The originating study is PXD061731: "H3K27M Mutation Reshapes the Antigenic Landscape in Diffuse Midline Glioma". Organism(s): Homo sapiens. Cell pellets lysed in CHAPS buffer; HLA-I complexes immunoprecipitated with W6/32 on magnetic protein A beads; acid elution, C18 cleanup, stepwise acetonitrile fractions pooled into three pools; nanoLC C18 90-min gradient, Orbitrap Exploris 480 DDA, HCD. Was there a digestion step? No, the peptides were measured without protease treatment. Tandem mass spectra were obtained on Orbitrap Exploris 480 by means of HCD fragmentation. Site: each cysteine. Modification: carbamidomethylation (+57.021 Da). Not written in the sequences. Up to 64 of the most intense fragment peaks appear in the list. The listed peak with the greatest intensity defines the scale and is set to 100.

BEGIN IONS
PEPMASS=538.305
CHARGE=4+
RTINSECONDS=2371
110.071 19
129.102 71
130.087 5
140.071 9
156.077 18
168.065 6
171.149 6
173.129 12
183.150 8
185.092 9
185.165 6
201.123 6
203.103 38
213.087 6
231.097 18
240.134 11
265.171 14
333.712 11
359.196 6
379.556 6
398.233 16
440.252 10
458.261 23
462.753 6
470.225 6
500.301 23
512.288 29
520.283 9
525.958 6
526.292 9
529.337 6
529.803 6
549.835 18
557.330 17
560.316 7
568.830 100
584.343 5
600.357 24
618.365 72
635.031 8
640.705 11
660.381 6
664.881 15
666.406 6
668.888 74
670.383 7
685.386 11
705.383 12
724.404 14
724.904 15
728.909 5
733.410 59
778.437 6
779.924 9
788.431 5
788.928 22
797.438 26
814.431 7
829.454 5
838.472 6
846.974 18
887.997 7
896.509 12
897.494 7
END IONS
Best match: TEKVVQETVLVEERRVVH (confidence 99%)
Modifications: none
Calculated mass: 2149.1855 Da
Bond coverage: 13 of 17
Species: Homo sapiens
Precursor neutral mass: 2149.191 Da
Stretches of unproven order: T1-E2, R14-V17
Fragment assignments: {"110.071": "immonium H", "156.077": "y1", "173.129": "int TV-CO", "201.123": "int TV", "203.103": "a2", "213.087": "b2-H2O", "231.097": "b2", "333.712": "y5++", "359.196": "b3", "379.556": "y9+++", "398.233": "y6++", "440.252": "b4-H2O", "458.261": "b4", "462.753": "y7++", "512.288": "y8++", "529.337": "a5", "557.330": "b5", "560.316": "y9-NH3++", "568.830": "y9++", "618.365": "y10++", "640.705": "y16+++", "660.381": "y11-NH3++", "668.888": "y11++", "685.386": "b6", "724.404": "y12-H2O++", "724.904": "y12-NH3++", "733.410": "y12++", "778.437": "y6-NH3", "788.431": "y13-H2O++", "788.928": "y13-NH3++", "797.438": "y13++", "814.431": "b7", "846.974": "y14++", "887.997": "y15-NH3++", "896.509": "y15++"}